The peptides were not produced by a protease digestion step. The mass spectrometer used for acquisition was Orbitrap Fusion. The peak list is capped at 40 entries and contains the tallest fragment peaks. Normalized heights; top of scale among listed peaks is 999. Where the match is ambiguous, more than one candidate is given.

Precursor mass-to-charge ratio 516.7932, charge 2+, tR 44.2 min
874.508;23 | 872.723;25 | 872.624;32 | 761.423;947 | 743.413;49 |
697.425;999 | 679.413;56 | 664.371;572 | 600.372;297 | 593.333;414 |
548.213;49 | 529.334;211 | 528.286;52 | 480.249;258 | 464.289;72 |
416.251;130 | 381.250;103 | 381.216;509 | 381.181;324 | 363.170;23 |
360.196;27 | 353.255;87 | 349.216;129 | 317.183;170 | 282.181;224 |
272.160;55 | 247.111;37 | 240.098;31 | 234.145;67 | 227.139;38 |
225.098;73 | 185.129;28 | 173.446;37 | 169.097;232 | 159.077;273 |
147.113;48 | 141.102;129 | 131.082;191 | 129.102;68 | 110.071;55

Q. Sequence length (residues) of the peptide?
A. Residues: 10.

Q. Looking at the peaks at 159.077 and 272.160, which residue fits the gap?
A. Gap: 113.083 | Match: leucine or isoleucine (L/I) | Residue mass: 113.084

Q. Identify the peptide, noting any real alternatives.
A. SALPALVM[Oxidation]SK
Posterior probability: 0.99
Not ruled out: none close

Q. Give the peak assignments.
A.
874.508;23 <y8> | 872.723;25 <n/a> | 872.624;32 <n/a> | 761.423;947 <y7> | 743.413;49 <y7-H2O> |
697.425;999 <y7-CH4SO> | 679.413;56 <n/a> | 664.371;572 <y6> | 600.372;297 <y6-CH4SO> | 593.333;414 <y5> |
548.213;49 <n/a> | 529.334;211 <y5-CH4SO> | 528.286;52 <internal PALVM[Oxidation]> | 480.249;258 <y4> | 464.289;72 <n/a> |
416.251;130 <y4-CH4SO> | 381.250;103 <internal PALV> | 381.216;509 <y7²⁺> | 381.181;324 <y3> | 363.170;23 <y3-H2O> |
360.196;27 <internal LVM[Oxidation]> | 353.255;87 <n/a> | 349.216;129 <y7-CH4SO²⁺> | 317.183;170 <y3-CH4SO> | 282.181;224 <internal ALP> |
272.160;55 <b3> | 247.111;37 <internal VM[Oxidation]> | 240.098;31 <n/a> | 234.145;67 <y2> | 227.139;38 <n/a> |
225.098;73 <n/a> | 185.129;28 <internal AL> | 173.446;37 <n/a> | 169.097;232 <internal PA> | 159.077;273 <b2> |
147.113;48 <y1> | 141.102;129 <internal PA-CO> | 131.082;191 <a2> | 129.102;68 <y1-H2O> | 110.071;55 <n/a>